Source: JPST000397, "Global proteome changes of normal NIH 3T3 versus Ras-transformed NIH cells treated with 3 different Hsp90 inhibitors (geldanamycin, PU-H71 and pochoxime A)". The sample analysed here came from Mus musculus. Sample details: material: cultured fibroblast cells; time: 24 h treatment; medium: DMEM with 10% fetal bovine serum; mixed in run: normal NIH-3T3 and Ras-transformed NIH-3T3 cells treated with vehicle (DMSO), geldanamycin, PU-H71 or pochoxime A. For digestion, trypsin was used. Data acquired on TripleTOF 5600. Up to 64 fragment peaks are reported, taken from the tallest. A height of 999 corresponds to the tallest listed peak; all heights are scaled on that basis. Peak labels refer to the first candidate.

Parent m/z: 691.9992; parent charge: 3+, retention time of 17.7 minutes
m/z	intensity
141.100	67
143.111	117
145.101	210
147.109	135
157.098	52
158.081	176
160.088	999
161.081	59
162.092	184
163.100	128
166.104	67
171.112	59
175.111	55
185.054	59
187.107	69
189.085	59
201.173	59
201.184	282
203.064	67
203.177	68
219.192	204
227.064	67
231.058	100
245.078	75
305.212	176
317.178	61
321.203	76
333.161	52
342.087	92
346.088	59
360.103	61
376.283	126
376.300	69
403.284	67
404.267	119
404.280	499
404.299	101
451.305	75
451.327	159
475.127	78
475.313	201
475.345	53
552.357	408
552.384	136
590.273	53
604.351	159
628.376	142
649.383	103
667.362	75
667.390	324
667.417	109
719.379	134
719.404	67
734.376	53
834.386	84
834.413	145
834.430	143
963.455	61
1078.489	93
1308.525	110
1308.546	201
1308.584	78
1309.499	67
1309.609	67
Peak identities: 305.21 (intact tag) | 346.09 (int. DDD) | 360.10 (int. EDD) | 376.28 (a1) | 404.28 (b1) | 475.13 (int. DDED) | 475.31 (b2) | 552.36 (y2) | 604.35 (b3) | 649.38 (y3-H2O) | 667.39 (y3) | 719.38 (b4) | 834.41 (b5) | 963.46 (b6) | 1078.49 (b7) | 1308.55 (b9)
Likeliest peptide: [+304.2054]-VAEDDEDDDVDTK[+304.2054] [very high, 99%]
Elemental formula: C71[13C]14H136N20[15N]2O37
Calculated mass: 2072.9847 Da
Precursor error: -4.3 ppm
Bonds covered: 10 of 12
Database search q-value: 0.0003
Neutral mass: 2072.976 Da
Order not fixed by the main ion series: T12-K13